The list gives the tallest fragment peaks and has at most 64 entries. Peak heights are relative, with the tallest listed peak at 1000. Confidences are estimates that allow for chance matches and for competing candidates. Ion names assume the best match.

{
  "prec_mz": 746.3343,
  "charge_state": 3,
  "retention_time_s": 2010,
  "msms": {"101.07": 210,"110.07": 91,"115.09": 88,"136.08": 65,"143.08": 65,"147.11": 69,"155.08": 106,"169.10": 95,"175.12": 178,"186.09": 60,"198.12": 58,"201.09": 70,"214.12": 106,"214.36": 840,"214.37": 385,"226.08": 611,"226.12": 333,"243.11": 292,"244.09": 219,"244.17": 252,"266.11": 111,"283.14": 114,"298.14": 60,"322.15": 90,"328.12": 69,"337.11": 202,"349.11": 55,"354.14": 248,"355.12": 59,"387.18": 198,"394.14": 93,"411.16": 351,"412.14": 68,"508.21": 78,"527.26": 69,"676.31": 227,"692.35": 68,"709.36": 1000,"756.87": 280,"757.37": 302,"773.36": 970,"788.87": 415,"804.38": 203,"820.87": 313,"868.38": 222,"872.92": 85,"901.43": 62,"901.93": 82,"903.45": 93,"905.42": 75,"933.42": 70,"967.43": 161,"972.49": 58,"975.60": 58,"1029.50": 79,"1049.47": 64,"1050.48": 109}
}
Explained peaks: 101.07 = immonium Q, 110.07 = immonium H, 175.12 = y_1, 226.08 = b_2-H2O, 226.12 = internal GPA, 244.09 = b_2, 283.14 = internal QGP, 322.15 = y_2, 354.14 = b_3-H2O, 355.12 = b_3-NH3, 387.18 = y_6^2, 411.16 = b_4-H2O, 412.14 = b_4-NH3, 508.21 = b_5-H2O, 527.26 = internal PQGMI, 676.31 = y_5, 709.36 = y_6-CH4SO, 773.36 = y_6, 788.87 = y_14-CH4SO^2, 820.87 = y_14^2, 901.43 = y_17-CH4SO^2, 901.93 = y_17-CH4SO^2 iso1, 903.45 = y_8-CH4SO, 933.42 = y_17^2, 967.43 = y_8, 1050.48 = y_9-CH4SO
Best hit: ENQGPAPQGMIM(+15.99)GHPPQEM(+15.99)R (weak); else ENQGPAPQGM(+15.99)IMGHPPQEM(+15.99)R (very weak)
Protein: pre-mRNA 3' end processing protein WDR33 (WDR33, Q9C0J8); Position in protein: 792-811; Protein's organism: Homo sapiens

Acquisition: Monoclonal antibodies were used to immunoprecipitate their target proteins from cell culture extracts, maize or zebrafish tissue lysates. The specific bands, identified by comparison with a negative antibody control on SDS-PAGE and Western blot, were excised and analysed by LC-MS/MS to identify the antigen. Digest: trypsin. Fragmentation by HCD.